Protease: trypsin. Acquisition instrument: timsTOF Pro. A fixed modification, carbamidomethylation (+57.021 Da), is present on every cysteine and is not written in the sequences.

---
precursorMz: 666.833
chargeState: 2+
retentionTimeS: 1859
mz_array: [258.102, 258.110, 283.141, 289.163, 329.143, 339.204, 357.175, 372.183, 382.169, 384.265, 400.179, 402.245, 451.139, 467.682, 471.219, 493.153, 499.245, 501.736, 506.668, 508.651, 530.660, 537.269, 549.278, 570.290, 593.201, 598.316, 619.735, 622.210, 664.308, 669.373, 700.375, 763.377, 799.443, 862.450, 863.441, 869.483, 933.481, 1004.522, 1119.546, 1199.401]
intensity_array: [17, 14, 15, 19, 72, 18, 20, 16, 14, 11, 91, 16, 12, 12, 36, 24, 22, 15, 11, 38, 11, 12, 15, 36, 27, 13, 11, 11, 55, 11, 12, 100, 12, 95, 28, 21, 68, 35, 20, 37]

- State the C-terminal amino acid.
  R (arginine).

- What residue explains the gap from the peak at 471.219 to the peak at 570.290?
  The gap equals 99.071 and corresponds to valine (V), which has a residue mass of 99.068.

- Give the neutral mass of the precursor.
  The calculation (m/z − 1.00728) × 2 returns 1331.651 Da.

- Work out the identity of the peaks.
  {"y(3)": 289.163, "y(4)": 402.245, "y(5)": 549.278, "y(6)": 664.308, "y(7)": 763.377, "y(8)": 862.450, "y(9)": 933.481, "y(10)": 1004.522, "y(11)": 1119.546, "b(4)": 329.143, "b(5)": 400.179, "b(6)": 471.219, "b(7)": 570.290, "y(9)-CH4SO": 869.483, "b(5)-H2O": 382.169, "int(AAD)": 258.110, "int(DAAV)": 357.175}

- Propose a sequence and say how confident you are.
  AAADAAVVDM[Oxidation]LGGR (very strong)